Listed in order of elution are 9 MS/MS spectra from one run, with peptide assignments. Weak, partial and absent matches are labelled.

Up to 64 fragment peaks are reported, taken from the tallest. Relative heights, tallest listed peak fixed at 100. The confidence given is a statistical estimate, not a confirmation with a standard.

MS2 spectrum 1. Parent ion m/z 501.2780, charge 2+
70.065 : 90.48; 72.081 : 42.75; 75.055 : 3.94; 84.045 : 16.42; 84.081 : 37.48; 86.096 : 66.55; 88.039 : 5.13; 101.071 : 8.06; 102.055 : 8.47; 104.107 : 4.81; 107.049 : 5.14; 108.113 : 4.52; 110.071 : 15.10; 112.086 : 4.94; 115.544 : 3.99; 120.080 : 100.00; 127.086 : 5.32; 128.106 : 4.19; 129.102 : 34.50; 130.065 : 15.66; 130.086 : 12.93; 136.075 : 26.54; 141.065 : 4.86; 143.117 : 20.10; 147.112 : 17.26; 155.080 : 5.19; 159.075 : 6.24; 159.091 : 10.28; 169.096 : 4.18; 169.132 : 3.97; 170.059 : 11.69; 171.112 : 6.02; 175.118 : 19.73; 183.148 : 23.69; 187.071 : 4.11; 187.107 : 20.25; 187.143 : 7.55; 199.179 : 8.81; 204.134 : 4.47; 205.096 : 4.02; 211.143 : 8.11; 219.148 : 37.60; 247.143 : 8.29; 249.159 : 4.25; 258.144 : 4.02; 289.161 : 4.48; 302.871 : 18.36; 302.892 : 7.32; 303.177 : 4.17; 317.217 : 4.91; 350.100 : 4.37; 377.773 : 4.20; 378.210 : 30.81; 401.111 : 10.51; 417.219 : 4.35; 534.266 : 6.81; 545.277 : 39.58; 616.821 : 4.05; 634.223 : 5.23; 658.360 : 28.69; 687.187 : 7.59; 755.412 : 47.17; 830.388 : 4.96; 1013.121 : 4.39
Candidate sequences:
- FVPLQNQR, very strong
Protein: Phosphorylase b kinase regulatory subunit beta (Phkb, Q7TSH2)
Protein's organism: Mus musculus
Interpreted peaks: F immonium = 120.080; P immonium = 70.065; L/I immonium = 86.096; y6 = 755.412; V immonium = 72.081; y4 = 545.277; a2 = 219.148; y6²⁺ = 378.210; y5 = 658.360; int. PL-CO = 183.148; y1 = 175.118; Q-NH3 immonium = 84.045; b2 = 247.143; int. PL = 211.143; Q immonium = 101.071; R-NH3 immonium = 112.086; y3 = 417.219; y2 = 303.177

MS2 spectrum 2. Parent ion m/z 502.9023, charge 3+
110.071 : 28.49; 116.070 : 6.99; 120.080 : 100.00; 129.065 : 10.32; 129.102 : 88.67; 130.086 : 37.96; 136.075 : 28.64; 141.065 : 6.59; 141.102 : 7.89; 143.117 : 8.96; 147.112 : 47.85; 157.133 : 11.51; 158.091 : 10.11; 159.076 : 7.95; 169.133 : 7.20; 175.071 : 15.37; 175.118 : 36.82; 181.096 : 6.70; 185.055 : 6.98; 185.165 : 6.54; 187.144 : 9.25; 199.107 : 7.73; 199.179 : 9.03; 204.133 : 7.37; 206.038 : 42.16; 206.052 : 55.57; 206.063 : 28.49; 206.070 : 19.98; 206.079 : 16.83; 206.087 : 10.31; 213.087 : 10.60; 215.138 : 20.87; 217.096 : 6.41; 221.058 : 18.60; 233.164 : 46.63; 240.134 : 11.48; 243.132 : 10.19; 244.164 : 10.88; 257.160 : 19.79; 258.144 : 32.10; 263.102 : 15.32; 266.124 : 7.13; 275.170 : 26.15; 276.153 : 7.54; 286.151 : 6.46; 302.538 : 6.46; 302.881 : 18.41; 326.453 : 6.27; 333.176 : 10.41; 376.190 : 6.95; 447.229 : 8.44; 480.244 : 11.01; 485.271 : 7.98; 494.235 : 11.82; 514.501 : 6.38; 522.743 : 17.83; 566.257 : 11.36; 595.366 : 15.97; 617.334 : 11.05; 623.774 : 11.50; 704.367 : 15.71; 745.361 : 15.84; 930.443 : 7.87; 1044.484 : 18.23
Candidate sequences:
- IFDSGGGGAHQFGEK, very strong
Protein: E3 ubiquitin-protein ligase NHLRC1 (Nhlrc1, Q8BR37)
Protein's organism: Mus musculus
Interpreted peaks: F immonium = 120.080; y1-H2O = 129.102; y1 = 147.112; a2 = 233.164; y1-NH3 = 130.086; y2-H2O = 258.144; H immonium = 110.071; y11 = 1044.484; y11²⁺ = 522.743; y6 = 745.361; y10²⁺ = 494.235; y13²⁺ = 623.774; y12²⁺ = 566.257; y4 = 480.244; y3 = 333.176; y9 = 930.443; y2 = 276.153; int. GAH = 266.124; b3 = 376.190

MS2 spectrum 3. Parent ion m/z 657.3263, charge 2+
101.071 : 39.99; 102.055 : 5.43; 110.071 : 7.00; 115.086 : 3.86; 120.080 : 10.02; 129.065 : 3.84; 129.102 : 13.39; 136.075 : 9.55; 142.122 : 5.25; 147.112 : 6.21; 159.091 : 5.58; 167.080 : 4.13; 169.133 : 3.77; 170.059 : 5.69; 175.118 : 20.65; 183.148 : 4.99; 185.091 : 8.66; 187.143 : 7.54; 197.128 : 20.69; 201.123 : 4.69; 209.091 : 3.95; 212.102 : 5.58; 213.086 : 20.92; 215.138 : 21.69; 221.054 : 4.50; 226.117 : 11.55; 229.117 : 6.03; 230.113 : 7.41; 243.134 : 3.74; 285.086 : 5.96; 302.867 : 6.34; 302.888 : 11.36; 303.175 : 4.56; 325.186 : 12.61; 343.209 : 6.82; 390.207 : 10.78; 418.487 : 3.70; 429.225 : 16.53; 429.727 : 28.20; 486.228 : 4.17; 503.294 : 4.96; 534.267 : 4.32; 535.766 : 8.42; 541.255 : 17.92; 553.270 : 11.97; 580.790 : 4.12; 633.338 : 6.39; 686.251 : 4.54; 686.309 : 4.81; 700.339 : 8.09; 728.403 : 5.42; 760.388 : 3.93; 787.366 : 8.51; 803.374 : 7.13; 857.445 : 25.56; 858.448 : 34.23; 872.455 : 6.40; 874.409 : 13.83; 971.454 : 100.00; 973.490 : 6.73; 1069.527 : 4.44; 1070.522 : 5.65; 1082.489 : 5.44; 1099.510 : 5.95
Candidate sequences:
- LTQPSSFYSQR, very strong
Protein: Mitochondrial inner membrane m-AAA protease component paraplegin (Spg7, Q3ULF4)
Protein's organism: Mus musculus
Interpreted peaks: y8 = 971.454; Q immonium = 101.071; b2 = 215.138; b2-H2O = 197.128; y1 = 175.118; y9-H2O²⁺ = 541.255; y7 = 874.409; b3-H2O = 325.186; y4 = 553.270; int. QP = 226.117; y3 = 390.207; F immonium = 120.080; Y immonium = 136.075; int. PS = 185.091; y6 = 787.366; y5 = 700.339; a2 = 187.143; int. TQ = 230.113; y9 = 1099.510; int. TQ-H2O = 212.102; y9-NH3 = 1082.489; y2 = 303.175; y8²⁺ = 486.228; int. PS-H2O = 167.080

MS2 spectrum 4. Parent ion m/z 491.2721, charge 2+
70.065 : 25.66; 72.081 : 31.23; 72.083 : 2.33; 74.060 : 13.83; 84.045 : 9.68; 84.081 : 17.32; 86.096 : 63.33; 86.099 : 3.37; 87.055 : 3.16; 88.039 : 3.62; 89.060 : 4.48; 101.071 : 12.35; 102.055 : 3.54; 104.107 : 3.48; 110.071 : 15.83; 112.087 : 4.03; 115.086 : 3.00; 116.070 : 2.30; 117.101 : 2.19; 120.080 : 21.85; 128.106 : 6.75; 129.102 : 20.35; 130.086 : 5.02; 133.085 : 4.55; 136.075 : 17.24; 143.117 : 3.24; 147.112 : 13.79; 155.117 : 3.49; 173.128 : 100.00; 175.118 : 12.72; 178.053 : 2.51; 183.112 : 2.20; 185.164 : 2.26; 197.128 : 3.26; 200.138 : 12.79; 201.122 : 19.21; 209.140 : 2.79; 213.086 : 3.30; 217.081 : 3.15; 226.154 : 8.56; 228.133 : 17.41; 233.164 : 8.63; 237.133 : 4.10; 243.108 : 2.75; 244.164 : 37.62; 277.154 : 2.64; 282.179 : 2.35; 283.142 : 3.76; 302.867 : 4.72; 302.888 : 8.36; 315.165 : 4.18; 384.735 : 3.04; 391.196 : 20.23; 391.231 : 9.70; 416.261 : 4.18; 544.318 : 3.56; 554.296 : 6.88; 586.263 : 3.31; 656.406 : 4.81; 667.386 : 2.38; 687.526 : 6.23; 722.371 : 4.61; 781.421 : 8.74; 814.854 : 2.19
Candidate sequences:
- TVNIYFPK, very strong
Protein: Phospholipase A-2-activating protein (Plaa, P27612)
Protein's organism: Mus musculus
Interpreted peaks: a2 = 173.128; L/I immonium = 86.096; y2 = 244.164; V immonium = 72.081; P immonium = 70.065; F immonium = 120.080; y1-H2O = 129.102; int. NIY = 391.196; b2 = 201.122; int. NI = 228.133; K-NH3 immonium = 84.081; Y immonium = 136.075; a1 = 74.060; y1 = 147.112; int. NI-CO = 200.138; y3 = 391.231; y6 = 781.421; y2-H2O = 226.154; y4 = 554.296; y1-NH3 = 130.086; b3 = 315.165; N immonium = 87.055; int. IY = 277.154; b2-H2O = 183.112

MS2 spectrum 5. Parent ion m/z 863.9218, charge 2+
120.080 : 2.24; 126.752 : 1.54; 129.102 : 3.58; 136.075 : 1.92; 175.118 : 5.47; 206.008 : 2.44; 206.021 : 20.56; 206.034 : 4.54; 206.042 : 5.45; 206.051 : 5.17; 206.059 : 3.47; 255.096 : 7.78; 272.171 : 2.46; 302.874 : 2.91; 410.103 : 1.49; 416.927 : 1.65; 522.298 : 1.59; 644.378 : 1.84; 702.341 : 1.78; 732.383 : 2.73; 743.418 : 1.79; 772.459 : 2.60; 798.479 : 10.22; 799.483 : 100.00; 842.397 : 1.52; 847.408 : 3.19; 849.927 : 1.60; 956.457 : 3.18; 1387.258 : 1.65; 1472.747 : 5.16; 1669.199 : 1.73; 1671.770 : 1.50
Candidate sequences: not identified

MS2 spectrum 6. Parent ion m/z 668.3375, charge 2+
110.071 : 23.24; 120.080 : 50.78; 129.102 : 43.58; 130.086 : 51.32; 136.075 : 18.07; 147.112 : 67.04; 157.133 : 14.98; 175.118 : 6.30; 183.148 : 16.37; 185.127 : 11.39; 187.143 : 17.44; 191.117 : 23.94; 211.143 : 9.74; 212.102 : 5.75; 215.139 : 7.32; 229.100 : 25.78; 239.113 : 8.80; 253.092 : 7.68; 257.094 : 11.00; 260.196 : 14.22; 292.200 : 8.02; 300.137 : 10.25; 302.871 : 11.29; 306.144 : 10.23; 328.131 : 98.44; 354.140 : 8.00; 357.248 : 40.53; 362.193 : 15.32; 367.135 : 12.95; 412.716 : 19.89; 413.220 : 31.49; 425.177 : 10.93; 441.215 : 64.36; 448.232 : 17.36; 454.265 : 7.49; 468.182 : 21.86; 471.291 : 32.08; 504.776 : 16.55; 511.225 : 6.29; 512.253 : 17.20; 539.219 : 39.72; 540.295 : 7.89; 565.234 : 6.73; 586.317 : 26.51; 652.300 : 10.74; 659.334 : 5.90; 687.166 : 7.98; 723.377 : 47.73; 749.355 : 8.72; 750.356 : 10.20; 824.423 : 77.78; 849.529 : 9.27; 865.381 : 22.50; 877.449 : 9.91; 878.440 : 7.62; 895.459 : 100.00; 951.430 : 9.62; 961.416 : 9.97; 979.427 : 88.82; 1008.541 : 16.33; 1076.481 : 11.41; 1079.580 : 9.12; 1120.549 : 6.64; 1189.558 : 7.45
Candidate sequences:
- (ac)-M(ox)PKPTHYYIK, moderate
- M(ox)PK(ac)PTHYYIK, very weak
Positional isomers that this scan does not fully resolve.
Protein: Transformation/transcription domain-associated protein (Trrap, Q80YV3)
Protein's organism: Mus musculus
Interpreted peaks (first sequence): y6 = 824.423; y1 = 147.112; y1-NH3 = 130.086; y5 = 723.377; y1-H2O = 129.102; y4 = 586.317; H immonium = 110.071; y6²⁺ = 412.716; Y immonium = 136.075; b4 = 512.253; y5²⁺ = 362.193; y2 = 260.196; b8 = 1076.481; b6 = 750.356; b9 = 1189.558; int. THYY = 565.234; precursor-H2O²⁺ = 659.334

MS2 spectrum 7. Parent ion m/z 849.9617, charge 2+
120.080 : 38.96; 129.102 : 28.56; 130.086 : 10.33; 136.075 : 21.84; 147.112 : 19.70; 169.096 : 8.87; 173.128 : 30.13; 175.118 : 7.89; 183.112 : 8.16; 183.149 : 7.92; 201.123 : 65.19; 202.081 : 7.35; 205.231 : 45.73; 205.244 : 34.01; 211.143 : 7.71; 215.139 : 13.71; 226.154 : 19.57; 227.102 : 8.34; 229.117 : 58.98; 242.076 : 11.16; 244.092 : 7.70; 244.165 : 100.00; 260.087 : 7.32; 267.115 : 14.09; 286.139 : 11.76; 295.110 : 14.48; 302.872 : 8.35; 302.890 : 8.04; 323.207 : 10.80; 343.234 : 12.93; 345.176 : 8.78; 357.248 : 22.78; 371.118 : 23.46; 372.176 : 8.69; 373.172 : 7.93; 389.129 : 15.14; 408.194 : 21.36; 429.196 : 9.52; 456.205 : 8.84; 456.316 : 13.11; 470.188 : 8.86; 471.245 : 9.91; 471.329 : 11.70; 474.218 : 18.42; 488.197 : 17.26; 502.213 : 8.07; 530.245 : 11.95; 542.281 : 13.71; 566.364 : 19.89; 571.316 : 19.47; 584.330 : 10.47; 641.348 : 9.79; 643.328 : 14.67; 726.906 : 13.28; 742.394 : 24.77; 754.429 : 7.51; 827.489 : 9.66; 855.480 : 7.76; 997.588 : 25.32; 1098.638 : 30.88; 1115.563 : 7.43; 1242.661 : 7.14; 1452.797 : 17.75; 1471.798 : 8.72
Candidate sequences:
- VEGSDITGIEEIVIPK, very strong
Protein: Small ribosomal subunit protein mS39 (Ptcd3, Q14C51)
Protein's organism: Mus musculus
Interpreted peaks: y2 = 244.165; a2 = 201.123; b2 = 229.117; y10 = 1098.638; y1-H2O = 129.102; y9 = 997.588; y3 = 357.248; y1 = 147.112; y2-H2O = 226.154; y14-H2O = 1452.797; b5 = 488.197; int. EGSD = 389.129; y4 = 456.316; b3 = 286.139; int. GSD-H2O = 242.076; y1-NH3 = 130.086; int. EEIV = 471.245; y7 = 827.489; int. GIEE = 429.196; b5-H2O = 470.188; a4 = 345.176; int. IEE = 372.176; b4 = 373.172; int. GSD = 260.087

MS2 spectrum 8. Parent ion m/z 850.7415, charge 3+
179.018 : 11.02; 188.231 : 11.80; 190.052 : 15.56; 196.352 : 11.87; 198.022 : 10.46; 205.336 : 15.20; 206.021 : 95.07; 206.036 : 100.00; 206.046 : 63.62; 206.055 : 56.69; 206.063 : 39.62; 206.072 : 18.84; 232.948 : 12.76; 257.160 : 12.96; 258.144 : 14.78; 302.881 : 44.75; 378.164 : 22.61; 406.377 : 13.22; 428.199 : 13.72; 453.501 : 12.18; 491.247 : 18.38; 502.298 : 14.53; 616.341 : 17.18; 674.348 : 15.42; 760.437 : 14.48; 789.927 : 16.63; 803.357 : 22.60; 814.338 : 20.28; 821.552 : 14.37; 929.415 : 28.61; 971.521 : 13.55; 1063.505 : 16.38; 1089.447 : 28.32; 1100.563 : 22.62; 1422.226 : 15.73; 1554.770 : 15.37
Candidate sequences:
- (ac)-M(ox)IASHM(ox)IAC(cam)LFTELNQNQVQK, strong
Protein: Hexokinase-2 (Hk2, O08528)
Protein's organism: Mus musculus
Interpreted peaks: b8 = 929.415; b9 = 1089.447; y9 = 1100.563; y5 = 616.341; b1 = 190.052; y2-NH3 = 258.144; y4 = 502.298; y8 = 971.521; y2-H2O = 257.160

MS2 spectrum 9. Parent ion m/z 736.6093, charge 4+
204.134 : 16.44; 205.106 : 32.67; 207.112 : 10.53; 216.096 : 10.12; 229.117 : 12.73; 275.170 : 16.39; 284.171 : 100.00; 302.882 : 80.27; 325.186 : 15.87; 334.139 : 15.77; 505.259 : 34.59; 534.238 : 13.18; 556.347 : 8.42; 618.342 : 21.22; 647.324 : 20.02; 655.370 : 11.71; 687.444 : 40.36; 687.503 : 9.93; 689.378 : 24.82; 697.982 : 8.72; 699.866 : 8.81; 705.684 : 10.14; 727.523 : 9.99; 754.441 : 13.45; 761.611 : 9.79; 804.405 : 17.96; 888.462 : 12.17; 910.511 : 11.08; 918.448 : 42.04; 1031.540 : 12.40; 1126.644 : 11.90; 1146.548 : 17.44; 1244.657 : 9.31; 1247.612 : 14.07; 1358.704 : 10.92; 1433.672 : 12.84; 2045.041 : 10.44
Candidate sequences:
- ALQSLAAVFSSSGYQGETDLNDAITEAGK, strong
Protein: Sorting nexin-9 (Snx9, Q91VH2)
Protein's organism: Mus musculus
Interpreted peaks: y9 = 918.448; y5 = 505.259; y7 = 689.378; y6 = 618.342; y8 = 804.405; y11 = 1146.548; y2 = 204.134; y3 = 275.170; y12 = 1247.612; b8 = 754.441; y14 = 1433.672; y10 = 1031.540; b7 = 655.370

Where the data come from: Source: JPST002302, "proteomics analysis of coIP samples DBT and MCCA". Material from Mus musculus was analysed. Recorded for this sample: genotype: wild type; treatment: anti-DBT antibody pull-down. Digest: trypsin. How were the spectra acquired? On Q Exactive, using HCD.